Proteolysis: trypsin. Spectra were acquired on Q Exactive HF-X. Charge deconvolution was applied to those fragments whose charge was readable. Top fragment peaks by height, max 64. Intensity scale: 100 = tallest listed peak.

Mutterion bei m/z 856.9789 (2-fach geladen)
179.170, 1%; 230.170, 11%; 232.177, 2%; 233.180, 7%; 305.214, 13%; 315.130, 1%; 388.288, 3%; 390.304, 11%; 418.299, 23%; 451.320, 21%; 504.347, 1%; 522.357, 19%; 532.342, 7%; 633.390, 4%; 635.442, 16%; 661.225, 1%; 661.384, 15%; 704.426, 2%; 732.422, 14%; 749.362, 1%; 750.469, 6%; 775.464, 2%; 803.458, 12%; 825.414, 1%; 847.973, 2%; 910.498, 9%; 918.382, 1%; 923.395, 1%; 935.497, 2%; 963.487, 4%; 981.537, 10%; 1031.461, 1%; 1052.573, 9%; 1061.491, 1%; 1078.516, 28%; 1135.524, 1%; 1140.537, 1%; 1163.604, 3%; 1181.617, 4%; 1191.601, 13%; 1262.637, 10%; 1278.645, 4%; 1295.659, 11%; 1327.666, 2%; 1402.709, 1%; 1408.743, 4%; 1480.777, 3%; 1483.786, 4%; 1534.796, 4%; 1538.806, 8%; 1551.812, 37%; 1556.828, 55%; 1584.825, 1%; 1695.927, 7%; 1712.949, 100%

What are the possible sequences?
#1 (tmtpro)-INEAAC(cam)DIAK(tmtpro), probability 99%

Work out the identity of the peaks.
451.320 (y_1); 522.357 (y_2); 635.442 (y_3); 750.469 (y_4); 910.498 (y_5); 981.537 (y_6); 1052.573 (y_7); 1181.617 (y_8); 1295.659 (y_9); 418.299 (b_1); 532.342 (b_2); 661.384 (b_3); 732.422 (b_4); 803.458 (b_5); 963.487 (b_6); 1078.516 (b_7); 1191.601 (b_8); 1262.637 (b_9); 1163.604 (y_8-H2O); 1061.491 (b_7-NH3); 390.304 (a_1); 504.347 (a_2); 633.390 (a_3); 704.426 (a_4); 775.464 (a_5); 935.497 (a_6); 847.973 (parent-H2O 2+); 1712.949 (parent); 315.130 (NEA internal); 305.214 (whole tag)

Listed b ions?
b1, b2, b3, b4, b5, b6, b7, b8 and b9.

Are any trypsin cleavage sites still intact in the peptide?
Zero.

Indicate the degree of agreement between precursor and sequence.
A theoretical m/z of 856.9785 puts the error at +0.5 ppm.

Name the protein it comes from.
Betaine--homocysteine S-methyltransferase 1 (LOC103049200, A0A9F2R9G4), residues 100 to 109.